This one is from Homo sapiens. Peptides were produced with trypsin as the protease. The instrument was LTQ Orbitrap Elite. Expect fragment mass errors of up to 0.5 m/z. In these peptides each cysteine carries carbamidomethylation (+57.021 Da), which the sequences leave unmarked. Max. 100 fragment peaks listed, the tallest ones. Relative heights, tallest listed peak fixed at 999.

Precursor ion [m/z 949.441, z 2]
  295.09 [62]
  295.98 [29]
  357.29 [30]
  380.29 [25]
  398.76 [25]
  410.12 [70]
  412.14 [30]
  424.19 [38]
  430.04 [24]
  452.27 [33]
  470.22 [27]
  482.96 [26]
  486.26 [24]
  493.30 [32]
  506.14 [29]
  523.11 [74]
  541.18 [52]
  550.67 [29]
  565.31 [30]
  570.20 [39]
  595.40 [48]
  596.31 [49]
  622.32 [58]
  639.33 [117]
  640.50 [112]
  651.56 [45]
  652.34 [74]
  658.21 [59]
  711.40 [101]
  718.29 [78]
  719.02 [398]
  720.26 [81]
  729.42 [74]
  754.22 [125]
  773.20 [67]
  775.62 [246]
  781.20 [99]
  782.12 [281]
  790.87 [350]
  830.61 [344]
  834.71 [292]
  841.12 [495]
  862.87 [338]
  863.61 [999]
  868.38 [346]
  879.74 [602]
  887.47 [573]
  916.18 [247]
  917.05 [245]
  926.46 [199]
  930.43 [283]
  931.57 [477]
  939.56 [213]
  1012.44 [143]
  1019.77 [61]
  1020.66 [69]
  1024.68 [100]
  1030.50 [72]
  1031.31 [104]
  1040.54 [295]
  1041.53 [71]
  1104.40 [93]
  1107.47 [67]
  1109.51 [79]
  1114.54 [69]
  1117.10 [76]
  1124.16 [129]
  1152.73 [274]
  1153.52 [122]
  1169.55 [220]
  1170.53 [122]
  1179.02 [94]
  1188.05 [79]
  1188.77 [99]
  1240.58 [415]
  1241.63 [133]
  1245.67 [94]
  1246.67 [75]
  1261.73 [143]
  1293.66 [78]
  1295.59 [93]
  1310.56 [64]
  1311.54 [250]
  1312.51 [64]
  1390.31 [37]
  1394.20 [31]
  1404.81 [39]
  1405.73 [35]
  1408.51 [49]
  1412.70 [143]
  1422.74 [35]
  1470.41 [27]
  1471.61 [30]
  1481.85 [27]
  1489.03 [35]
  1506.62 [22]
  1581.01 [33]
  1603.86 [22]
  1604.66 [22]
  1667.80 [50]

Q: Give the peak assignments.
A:
m/z 1240.58: y11
m/z 790.87: y15++
m/z 868.38: y7
m/z 1040.54: y9
m/z 834.71: y16++
m/z 782.12: y15-H2O++
m/z 1311.54: y12
m/z 1169.55: y10
m/z 939.56: y8
m/z 1412.70: y13
m/z 1012.44: b11-H2O
m/z 1241.63: y11 iso1
m/z 1170.53: y10 iso1
m/z 711.40: b8-H2O
m/z 1293.66: y12-H2O
m/z 729.42: b8
m/z 652.34: y5
m/z 1030.50: b11
m/z 1041.53: y9 iso1
m/z 410.12: y3
m/z 1312.51: y12 iso1
m/z 295.09: y2
m/z 658.21: b7
m/z 1667.80: y16
m/z 486.26: b5
m/z 1604.66: b16 iso1
m/z 1603.86: b16

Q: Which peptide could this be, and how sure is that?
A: TESPATAAETASEELDNR[Label:13C(6)] - very high, 99%

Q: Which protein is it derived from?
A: Structural maintenance of chromosomes protein 4 (SMC4, Q9NTJ3), residues 39 to 56.

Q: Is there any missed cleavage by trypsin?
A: None present.

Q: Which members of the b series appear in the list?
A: b5, b7, b8, b11 and b16.

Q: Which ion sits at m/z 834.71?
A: m/z 834.71, ion y16++, the last 16 residues (SPATAAETASEELDNR), charge 2+.